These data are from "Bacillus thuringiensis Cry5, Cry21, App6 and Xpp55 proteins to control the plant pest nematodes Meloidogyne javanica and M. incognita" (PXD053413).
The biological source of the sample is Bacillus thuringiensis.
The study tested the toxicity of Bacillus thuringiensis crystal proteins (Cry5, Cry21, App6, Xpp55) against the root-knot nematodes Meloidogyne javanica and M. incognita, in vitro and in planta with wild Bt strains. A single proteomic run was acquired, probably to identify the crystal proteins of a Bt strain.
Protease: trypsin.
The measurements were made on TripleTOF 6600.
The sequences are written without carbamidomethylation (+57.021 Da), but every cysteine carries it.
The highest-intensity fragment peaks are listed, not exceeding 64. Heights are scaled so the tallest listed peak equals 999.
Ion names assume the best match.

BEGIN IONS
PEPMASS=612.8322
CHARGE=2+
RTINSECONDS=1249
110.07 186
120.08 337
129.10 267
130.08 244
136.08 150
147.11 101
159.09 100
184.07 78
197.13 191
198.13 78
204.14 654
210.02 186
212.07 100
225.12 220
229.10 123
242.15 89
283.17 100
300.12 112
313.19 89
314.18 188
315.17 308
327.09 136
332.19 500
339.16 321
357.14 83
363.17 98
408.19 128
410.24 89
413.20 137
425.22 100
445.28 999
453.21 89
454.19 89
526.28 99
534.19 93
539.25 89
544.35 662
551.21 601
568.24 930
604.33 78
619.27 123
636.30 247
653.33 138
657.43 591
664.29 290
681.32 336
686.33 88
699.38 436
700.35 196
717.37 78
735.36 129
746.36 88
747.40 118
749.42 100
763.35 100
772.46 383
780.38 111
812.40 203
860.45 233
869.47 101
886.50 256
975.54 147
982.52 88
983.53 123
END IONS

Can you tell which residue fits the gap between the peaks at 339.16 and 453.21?
Gap: 114.05 | Match: asparagine (N) | Residue mass: 114.04

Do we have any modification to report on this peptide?
Yes, report cyclisation to pyroglutamate on the N-terminus.

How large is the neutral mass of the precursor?
1223.650 Da, i.e. (m/z − 1.00728) × 2.

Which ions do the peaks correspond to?
445.28: y4 | 568.24: b5 | 544.35: y5 | 204.14: y2 | 551.21: b5-NH3 | 657.43: y6 | 332.19: y3 | 772.46: y7 | 681.32: b6 | 339.16: b3 | 315.17: y3-NH3 | 664.29: b6-NH3 | 129.10: y1-H2O | 886.50: y8 | 225.12: b2 | 197.13: a2 | 314.18: y3-H2O | 983.53: y9-NH3 | 780.38: b7 | 869.47: y8-NH3 | 147.11: y1 | 763.35: b7-NH3 | 242.15: internal LQ | 453.21: b4 | 982.52: y9-H2O

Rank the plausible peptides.
1) [-17.0265]-QLNNDLVLQGK 99%

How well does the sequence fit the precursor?
The m/z should be 612.8328 in theory, so the error is -0.9 ppm.

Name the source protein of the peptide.
M28 family peptidase (BF38_1082, A0A0B5NRK4), residues 375 to 385 (shared; other genes: 17).

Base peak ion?
m/z 445.28 represents y4, namely the last 4 residues (LQGK), charge 1+.

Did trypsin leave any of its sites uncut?
No missed sites.